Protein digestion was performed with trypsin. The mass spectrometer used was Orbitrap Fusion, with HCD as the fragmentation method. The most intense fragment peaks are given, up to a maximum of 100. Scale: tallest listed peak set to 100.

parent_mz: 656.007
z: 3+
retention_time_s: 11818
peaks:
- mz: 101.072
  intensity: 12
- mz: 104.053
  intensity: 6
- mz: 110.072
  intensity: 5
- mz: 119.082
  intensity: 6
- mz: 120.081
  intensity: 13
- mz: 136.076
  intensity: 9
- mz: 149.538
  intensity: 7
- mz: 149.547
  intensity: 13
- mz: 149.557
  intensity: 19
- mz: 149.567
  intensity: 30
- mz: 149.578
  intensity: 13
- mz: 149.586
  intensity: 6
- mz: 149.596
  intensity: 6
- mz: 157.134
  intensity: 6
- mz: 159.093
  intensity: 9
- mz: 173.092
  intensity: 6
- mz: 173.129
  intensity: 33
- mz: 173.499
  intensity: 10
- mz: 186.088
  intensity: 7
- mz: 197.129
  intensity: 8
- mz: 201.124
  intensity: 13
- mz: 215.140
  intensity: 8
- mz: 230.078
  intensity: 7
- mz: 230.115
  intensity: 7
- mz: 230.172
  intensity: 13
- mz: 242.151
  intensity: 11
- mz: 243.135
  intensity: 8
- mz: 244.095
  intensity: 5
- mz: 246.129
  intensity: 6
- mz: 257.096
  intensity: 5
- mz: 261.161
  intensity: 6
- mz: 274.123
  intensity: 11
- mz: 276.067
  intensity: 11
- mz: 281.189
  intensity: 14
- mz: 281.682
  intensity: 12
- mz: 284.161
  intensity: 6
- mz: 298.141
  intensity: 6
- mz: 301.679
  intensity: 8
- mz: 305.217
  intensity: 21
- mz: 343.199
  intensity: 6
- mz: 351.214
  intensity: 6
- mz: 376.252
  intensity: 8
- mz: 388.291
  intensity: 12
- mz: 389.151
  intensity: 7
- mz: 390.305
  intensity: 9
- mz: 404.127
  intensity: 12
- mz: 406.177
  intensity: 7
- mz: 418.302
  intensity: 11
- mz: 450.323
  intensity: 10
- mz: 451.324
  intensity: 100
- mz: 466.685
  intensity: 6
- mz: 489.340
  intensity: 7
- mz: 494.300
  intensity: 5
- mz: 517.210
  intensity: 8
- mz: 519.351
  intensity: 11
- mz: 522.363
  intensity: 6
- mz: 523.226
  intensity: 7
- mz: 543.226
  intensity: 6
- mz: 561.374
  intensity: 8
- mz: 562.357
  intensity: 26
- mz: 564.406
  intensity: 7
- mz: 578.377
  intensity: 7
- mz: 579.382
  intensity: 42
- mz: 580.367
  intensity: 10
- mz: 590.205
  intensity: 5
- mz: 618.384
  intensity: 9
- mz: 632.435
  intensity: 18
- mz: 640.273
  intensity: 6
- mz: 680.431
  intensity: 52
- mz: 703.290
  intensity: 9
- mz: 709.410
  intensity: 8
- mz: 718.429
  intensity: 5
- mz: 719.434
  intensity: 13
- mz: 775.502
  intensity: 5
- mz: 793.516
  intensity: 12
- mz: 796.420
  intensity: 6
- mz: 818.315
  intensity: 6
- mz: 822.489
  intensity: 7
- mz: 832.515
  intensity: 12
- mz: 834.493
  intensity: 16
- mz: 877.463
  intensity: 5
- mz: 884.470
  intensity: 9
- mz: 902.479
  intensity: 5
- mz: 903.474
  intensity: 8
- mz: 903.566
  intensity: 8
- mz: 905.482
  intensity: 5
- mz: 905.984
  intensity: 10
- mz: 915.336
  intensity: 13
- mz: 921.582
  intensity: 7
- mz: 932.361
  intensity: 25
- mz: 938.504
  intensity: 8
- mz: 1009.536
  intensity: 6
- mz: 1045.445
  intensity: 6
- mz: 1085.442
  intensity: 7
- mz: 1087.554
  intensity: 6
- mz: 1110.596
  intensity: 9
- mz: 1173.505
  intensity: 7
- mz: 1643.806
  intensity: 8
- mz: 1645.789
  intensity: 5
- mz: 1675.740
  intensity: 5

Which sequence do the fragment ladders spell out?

Precursor m/z 656.007, charge 3+, neutral mass 1964.999 Da.

y ladder as read from the C-terminus, with water plus a proton (19.018) as the base:
y1 451.324: +432.306 = K(+304.21)
y2 579.382: +128.058 = Q
y3 680.431: +101.049 = T
y4 793.516: +113.085 = L/I
Interval from the last y ion to the full peptide (MH+): 1172.49 = an unresolved gap

From a start of one proton (1.007), the b ions read from the N-terminal end:
b2 274.123: +273.116 = a gap that could be C(+57.02) + L/I, or S + W
b3 389.151: +115.028 = D
b4 517.210: +128.059 = Q
b5 703.290: +186.080 = W
b6 818.315: +115.025 = D
b7 932.361: +114.046 = N
b8 1045.445: +113.084 = L/I
b? 1173.505: +128.060 = a gap that could be Q, or A + G

These steps get as far as (273.116 Da)DQWDNL(128.060 Da)LTQK(+304.21), leaving the gaps open. L is written for L/I.

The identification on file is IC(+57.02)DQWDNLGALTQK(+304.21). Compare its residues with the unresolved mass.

- IC(+57.02): calculated 273.115, observed 273.116
- GA: calculated 128.059, observed 128.060
Its calculated mass is 1964.995 Da, and the precursor gives 1964.999.

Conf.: near certain
Ion assignments:
- 451.324: y(1)+
- 579.382: y(2)+
- 680.431: y(3)+
- 793.516: y(4)+
- 274.123: b(2)+
- 389.151: b(3)+
- 517.210: b(4)+
- 703.290: b(5)+
- 818.315: b(6)+
- 932.361: b(7)+
- 1045.445: b(8)+
- 1173.505: b(10)+
- 561.374: y(2)-H2O+
- 562.357: y(2)-NH3+
- 281.682: y(2)-NH3++
- 775.502: y(4)-H2O+
- 903.566: y(6)-H2O+
- 915.336: b(7)-NH3+
- 1085.442: b(9)-NH3+
- 246.129: a(2)+
- 242.151: internal LGA
- 343.199: internal LTQ
- 404.127: internal C(+57.02)DQ
- 590.205: internal C(+57.02)DQW
- 101.072: imm Q
- 159.093: imm W
- 305.217: intact tag